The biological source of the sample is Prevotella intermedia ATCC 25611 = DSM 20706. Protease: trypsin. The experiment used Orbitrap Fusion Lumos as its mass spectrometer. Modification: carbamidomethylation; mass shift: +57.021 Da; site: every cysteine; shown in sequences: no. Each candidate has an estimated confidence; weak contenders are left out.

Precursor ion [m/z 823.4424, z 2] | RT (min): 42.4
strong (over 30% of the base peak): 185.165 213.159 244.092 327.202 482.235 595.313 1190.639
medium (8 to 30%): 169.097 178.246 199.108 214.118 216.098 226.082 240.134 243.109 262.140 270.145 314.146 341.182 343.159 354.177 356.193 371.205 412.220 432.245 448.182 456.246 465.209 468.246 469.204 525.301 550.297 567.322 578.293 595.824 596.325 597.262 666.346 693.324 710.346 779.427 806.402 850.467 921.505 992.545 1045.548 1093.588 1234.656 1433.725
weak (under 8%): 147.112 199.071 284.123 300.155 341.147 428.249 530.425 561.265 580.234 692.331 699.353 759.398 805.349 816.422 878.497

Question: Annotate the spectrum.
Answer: y1 147.112; a2 185.165; int(PT) 199.108; b2 213.159; int(VN) 214.118; int(NE-28) 216.098; int(NE-18) 226.082; int(NE) 244.092; y2 262.140; int(PTA) 270.145; b3 327.202; int(NEP) 341.147; int(PTAA) 341.182; int(VNE) 343.159; int(PTAAA) 412.220; a4 428.249; y4 432.245; b4 456.246; int(PTAAAL) 525.301; y5 595.313; y12^2+ 595.824; y12^2+ isotope 596.325; y6 666.346; y7 779.427; y8 850.467; y9 921.505; y10 992.545; y11 1093.588; y12 1190.639; y14 1433.725

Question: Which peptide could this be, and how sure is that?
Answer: IVNEPTAAALAYGIDK
Match confidence: firm

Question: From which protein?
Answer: Chaperone protein DnaK (dnaK, A0A2G8I9B2), residues 165 to 180.